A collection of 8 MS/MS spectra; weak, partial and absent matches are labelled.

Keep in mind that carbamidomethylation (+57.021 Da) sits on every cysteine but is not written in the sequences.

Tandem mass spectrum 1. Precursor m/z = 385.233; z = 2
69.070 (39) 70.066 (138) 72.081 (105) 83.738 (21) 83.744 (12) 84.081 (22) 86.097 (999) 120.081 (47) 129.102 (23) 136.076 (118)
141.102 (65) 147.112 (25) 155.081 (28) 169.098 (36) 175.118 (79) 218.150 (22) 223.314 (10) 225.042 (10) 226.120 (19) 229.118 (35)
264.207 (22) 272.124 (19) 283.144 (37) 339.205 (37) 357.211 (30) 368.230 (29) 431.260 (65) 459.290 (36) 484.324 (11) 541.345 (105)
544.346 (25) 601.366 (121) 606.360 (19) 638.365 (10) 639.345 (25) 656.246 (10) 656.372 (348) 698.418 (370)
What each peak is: 175.118 (y1 +R); 431.260 (y3 +LE(+14.02)); 544.346 (y4 +I); 601.366 (y5 +G); 698.418 (y6 +P); 169.098 (b2 +AP); 226.120 (b3 +G); 339.205 (b4 +I); 141.102 (a2); 155.081 (PG internal); 70.066 (imm(P)); 86.097 (imm(L/I))
Proposed sequence: APGILE(+14.02)R
Match confidence: probable
Modifications: methylation on E6
Formula: C34H60N10O10

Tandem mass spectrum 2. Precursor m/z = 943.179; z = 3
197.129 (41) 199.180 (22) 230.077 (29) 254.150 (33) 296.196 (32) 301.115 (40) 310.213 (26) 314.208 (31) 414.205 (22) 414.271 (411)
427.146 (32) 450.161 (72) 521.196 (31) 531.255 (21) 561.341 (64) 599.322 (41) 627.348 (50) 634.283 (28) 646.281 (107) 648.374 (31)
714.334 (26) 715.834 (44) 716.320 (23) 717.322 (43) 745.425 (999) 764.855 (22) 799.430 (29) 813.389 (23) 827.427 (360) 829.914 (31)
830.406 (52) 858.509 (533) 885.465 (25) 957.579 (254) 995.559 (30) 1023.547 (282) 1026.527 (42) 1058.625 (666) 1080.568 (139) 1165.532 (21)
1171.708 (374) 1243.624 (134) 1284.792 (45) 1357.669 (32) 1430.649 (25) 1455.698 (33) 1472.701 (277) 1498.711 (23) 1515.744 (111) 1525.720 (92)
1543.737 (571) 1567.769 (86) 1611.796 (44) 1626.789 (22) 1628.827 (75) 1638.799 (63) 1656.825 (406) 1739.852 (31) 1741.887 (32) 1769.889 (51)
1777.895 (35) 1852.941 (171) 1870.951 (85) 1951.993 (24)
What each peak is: 414.271 (y4); 561.341 (y5 +F); 648.374 (y6 +S); 745.425 (y7 +P); 858.509 (y8 +L); 957.579 (y9 +V); 1058.625 (y10 +T); 1171.708 (y11 +I); 1284.792 (y12 +L); 627.348 (b5); 827.427 (b7 +GE(+14.02)); 1023.547 (b9 +PV); 1080.568 (b10 +G); 1243.624 (b11 +Y); 1357.669 (b12 +N); 1472.701 (b13 +D); 1543.737 (b14 +A); 1656.825 (b15 +L); 885.465 (b16 2+ +I); 1870.951 (b17 +T); 1525.720 (b14-H2O); 1638.799 (b15-H2O); 1852.941 (b17-H2O); 199.180 (a2); 799.430 (a7); 995.559 (a9); 1515.744 (a14); 1628.827 (a15); 197.129 (PV internal); 230.077 (ND internal); 254.150 (PVG internal); 296.196 (ITV-H2O internal); 301.115 (NDA internal); 310.213 (VLP internal); 314.208 (ITV internal); 450.161 (GYND internal); 531.255 (PVGYN internal); 599.322 (PSFPGI internal); 646.281 (PVGYND internal)
Proposed sequence: ILREDGE(+14.02)PVGYNDALITVLPSFPGIK
Match confidence: likely

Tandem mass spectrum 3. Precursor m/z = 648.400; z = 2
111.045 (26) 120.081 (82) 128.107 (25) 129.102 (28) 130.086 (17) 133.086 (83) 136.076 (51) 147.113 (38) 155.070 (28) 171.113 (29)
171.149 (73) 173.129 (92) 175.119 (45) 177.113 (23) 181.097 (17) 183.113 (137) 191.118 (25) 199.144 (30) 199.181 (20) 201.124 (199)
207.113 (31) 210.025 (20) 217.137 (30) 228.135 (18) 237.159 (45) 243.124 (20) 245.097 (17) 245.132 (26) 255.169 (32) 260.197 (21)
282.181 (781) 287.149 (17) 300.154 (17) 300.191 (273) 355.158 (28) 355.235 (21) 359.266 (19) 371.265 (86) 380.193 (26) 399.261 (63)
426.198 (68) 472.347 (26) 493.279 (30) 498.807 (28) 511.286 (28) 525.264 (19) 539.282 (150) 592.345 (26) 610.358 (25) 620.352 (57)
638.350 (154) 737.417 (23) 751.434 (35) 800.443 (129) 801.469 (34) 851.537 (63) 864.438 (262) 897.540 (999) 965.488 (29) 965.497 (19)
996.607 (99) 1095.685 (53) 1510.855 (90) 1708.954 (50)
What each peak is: 147.113 (y1 +K); 260.197 (y2 +I); 359.266 (y3 +V); 472.347 (y4 +L); 897.540 (y9); 996.607 (y10 +V); 498.807 (y10 2+); 1095.685 (y11 +V); 201.124 (b2 +VT); 300.191 (b3 +V); 399.261 (b4 +V); 129.102 (y1-H2O); 130.086 (y1-NH3); 183.113 (b2-H2O); 282.181 (b3-H2O); 173.129 (a2); 371.265 (a4); 171.149 (VV-CO internal); 199.144 (VV internal); 355.158 (PS(+27.99)AA internal); 355.235 (AALV internal); 426.198 (PS(+27.99)AAA internal); 539.282 (PS(+27.99)AAAL internal)
Proposed sequence: VTVVPS(+27.99)AAALVIK
Match confidence: probable
Modifications: formylation on S6
Formula: C60H106N14O17

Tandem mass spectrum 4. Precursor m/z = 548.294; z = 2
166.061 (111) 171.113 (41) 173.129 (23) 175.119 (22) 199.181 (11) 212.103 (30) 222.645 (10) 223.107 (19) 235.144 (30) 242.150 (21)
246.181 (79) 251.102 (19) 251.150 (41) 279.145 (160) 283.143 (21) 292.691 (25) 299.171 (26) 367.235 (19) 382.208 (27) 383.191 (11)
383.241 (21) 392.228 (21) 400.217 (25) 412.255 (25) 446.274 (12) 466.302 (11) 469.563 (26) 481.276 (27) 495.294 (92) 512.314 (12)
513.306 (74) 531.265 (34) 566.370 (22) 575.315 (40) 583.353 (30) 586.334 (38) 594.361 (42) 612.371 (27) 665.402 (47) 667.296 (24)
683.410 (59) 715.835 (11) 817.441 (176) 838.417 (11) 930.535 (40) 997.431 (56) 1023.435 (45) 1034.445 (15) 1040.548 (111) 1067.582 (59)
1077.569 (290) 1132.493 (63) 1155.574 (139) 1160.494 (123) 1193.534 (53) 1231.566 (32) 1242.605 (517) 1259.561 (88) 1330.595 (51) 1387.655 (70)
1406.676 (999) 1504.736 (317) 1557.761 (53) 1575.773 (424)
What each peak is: 175.119 (y1 +R); 446.274 (y4 +AIS); 575.315 (y5 +E); 817.441 (y7 +IE); 930.535 (y8 +L); 166.061 (b1 +(+27.99)-H); 279.145 (b2 +L); 392.228 (b3 +I); 400.217 (y7-H2O 2+); 251.150 (a2)
Proposed sequence: (+27.99)-HLIEEAISR
Match confidence: unlikely

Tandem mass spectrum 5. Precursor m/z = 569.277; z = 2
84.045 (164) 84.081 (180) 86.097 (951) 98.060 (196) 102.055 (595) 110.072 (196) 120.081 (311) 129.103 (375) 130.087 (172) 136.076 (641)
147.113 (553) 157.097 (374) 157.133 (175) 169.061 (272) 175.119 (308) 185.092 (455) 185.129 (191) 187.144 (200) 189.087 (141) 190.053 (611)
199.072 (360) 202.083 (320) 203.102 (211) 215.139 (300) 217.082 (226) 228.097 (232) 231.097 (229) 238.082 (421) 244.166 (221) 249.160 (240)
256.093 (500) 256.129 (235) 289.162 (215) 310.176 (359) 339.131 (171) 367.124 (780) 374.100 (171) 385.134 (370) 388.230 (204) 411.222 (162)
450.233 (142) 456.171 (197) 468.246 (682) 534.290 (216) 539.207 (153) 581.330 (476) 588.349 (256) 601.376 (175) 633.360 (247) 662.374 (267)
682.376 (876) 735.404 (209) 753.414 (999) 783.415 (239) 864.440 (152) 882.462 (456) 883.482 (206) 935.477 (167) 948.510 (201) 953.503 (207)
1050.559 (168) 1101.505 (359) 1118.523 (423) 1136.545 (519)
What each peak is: 147.113 (y1 +K); 310.176 (y2 +Y); 411.222 (y3 +T); 468.246 (y4 +G); 581.330 (y5 +L); 682.376 (y6 +T); 753.414 (y7 +A); 882.462 (y8 +E); 169.061 (b2 +AN(-17.03)); 256.093 (b3 +S); 385.134 (b4 +E); 456.171 (b5 +A); 129.103 (y1-H2O); 130.087 (y1-NH3); 450.233 (y4-H2O); 735.404 (y7-H2O); 864.440 (y8-H2O); 238.082 (b3-H2O); 367.124 (b4-H2O); 539.207 (b6-H2O); 228.097 (a3); 187.144 (TL-CO internal); 189.087 (SE-CO internal); 199.072 (SE-H2O internal); 215.139 (TL internal); 217.082 (SE internal); 84.045 (imm(E-H2O)); 84.081 (imm(K-NH3)); 86.097 (imm(L/I)); 102.055 (imm(E)); 136.076 (imm(Y))
Proposed sequence: AN(-17.03)SEATLGTYK
Match confidence: likely

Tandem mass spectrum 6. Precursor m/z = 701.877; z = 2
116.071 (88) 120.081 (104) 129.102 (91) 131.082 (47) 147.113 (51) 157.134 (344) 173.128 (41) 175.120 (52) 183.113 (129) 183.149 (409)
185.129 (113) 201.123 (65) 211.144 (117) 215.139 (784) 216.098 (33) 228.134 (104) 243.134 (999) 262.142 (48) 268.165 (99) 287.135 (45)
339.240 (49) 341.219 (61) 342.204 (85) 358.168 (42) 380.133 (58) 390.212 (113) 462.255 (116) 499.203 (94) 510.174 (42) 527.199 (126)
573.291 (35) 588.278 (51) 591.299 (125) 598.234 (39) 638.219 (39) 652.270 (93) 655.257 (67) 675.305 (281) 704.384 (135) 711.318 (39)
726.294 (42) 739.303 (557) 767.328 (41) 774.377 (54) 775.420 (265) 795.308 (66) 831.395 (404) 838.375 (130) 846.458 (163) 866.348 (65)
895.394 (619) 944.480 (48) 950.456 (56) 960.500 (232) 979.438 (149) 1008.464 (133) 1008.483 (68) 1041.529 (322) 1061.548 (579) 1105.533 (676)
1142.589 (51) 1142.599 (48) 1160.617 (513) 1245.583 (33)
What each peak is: 147.113 (y1 +K); 262.142 (y2 +D); 462.255 (y4 +SL); 591.299 (y5 +E); 704.384 (y6 +I); 775.420 (y7 +A); 846.458 (y8 +A); 960.500 (y9 +N); 1061.548 (y10 +T); 1160.617 (y11 +V); 243.134 (b2 +VE(+14.02)); 342.204 (b3 +V); 129.102 (y1-H2O); 573.291 (y5-H2O); 1142.599 (y11-H2O); 215.139 (a2); 287.135 (TNA internal)
Proposed sequence: VE(+14.02)VTNAAIESLDK
Match confidence: probable
Modifications: methylation on E2
Formula: C60H103N15O23

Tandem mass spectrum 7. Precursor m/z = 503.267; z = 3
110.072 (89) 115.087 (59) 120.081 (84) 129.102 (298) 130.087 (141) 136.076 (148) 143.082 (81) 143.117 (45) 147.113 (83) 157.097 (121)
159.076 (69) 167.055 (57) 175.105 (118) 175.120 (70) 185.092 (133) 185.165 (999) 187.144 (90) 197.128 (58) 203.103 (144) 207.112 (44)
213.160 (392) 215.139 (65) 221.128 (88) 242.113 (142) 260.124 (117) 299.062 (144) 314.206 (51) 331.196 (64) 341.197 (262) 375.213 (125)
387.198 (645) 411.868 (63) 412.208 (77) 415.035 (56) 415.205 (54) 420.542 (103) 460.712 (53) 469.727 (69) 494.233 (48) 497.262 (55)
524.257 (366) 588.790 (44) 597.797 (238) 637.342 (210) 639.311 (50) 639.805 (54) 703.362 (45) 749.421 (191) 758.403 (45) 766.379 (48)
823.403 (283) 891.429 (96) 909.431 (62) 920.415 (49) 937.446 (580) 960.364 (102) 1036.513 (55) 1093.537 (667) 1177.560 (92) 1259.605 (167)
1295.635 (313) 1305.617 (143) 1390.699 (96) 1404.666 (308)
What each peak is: 175.120 (y1 +R); 387.198 (y3 +PS(+27.99)); 524.257 (y4 +H); 637.342 (y5 +L); 766.379 (y6 +E); 823.403 (y7 +G); 412.208 (y7 2+); 937.446 (y8 +N); 1036.513 (y9 +V); 1093.537 (y10 +G); 597.797 (y11 2+ +T); 1295.635 (y12 +T); 213.160 (b2 +VL); 314.206 (b3 +T); 920.415 (y8-NH3); 460.712 (y8-NH3 2+); 1177.560 (y11-NH3); 588.790 (y11-H2O 2+); 639.311 (y12-H2O 2+); 639.805 (y12-NH3 2+); 1390.699 (y13-H2O); 185.165 (a2); 497.262 (precursor-H2O 3+); 129.102 (GV-CO internal); 157.097 (GV internal); 159.076 (TG internal); 185.092 (TT-H2O internal); 187.144 (LT-CO internal); 197.128 (LT-H2O internal); 203.103 (TT internal); 215.139 (LT internal); 242.113 (TTG-H2O internal); 260.124 (TTG internal); 110.072 (imm(H))
Proposed sequence: VLTTGVNGELHPS(+27.99)R
Match confidence: probable
Modifications: formylation on S13
Formula: C64H106N20O22

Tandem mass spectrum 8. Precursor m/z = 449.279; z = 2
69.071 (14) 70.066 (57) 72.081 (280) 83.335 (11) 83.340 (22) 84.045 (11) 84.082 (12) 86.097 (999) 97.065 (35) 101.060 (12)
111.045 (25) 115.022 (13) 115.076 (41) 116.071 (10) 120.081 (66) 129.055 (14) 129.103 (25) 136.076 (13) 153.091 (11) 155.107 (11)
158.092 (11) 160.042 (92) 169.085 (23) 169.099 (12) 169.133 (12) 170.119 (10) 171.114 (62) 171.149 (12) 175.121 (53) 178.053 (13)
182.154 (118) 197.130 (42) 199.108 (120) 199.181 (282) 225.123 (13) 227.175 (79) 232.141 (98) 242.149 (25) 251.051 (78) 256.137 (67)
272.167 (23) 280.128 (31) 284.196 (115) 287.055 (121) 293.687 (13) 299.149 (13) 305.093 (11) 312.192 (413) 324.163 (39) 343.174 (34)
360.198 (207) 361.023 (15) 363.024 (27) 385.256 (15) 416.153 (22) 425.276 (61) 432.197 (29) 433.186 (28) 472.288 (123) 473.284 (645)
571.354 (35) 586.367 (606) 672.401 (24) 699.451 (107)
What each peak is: 175.121 (y1 +R); 232.141 (y2 +G); 360.198 (y3 +Q); 473.284 (y4 +L); 586.367 (y5 +L); 293.687 (y5 2+); 699.451 (y6 +I); 199.108 (b2 +(+27.99)-AV); 312.192 (b3 +I); 425.276 (b4 +L); 158.092 (y1-NH3); 343.174 (y3-NH3); 171.114 (a2); 284.196 (a3); 199.181 (IL-CO internal); 227.175 (IL internal); 242.149 (LQ internal); 72.081 (imm(V)); 84.045 (imm(Q-NH3)); 86.097 (imm(L/I))
Proposed sequence: (+27.99)-AVILLQGR
Match confidence: probable
Modifications: formylation on the N-terminus
Formula: C40H72N12O11

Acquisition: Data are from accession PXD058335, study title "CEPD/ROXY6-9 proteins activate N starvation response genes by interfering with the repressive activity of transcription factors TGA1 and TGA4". Source organism: Arabidopsis thaliana. Peptides were produced with trypsin as the protease. Acquisition was done on Q Exactive HF. Processing: isotope clusters collapsed and converted to charge 1; other peaks left as measured.